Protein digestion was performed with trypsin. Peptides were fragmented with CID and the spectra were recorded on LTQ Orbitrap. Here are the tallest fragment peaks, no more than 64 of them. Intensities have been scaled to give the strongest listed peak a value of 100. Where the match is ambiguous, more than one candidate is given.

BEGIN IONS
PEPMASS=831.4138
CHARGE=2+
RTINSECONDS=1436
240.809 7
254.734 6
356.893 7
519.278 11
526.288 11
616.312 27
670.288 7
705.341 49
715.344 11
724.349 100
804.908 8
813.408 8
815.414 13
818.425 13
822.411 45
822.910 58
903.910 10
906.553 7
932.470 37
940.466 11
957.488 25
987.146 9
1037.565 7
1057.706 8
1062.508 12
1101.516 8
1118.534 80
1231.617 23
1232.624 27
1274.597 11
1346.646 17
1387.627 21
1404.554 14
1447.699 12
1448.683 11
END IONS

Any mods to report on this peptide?
No reportable modification.

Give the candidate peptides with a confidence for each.
TLTDLGENIGEEDKK (99%)

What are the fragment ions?
| m/z | ion |
|---|---|
| 519.278 | y4 |
| 526.288 | b5-18 |
| 616.312 | y11^2 |
| 705.341 | y6 |
| 715.344 | y13-18^2 |
| 724.349 | y13^2 |
| 818.425 | y7 |
| 822.411 | precursor-18^2 |
| 822.910 | precursor-17^2 |
| 932.470 | y8 |
| 940.466 | b9-17 |
| 957.488 | b9 |
| 1101.516 | y10-17 |
| 1118.534 | y10 |
| 1231.617 | y11 |
| 1232.624 | y11+i |
| 1346.646 | y12 |
| 1387.627 | b13 |
| 1447.699 | y13 |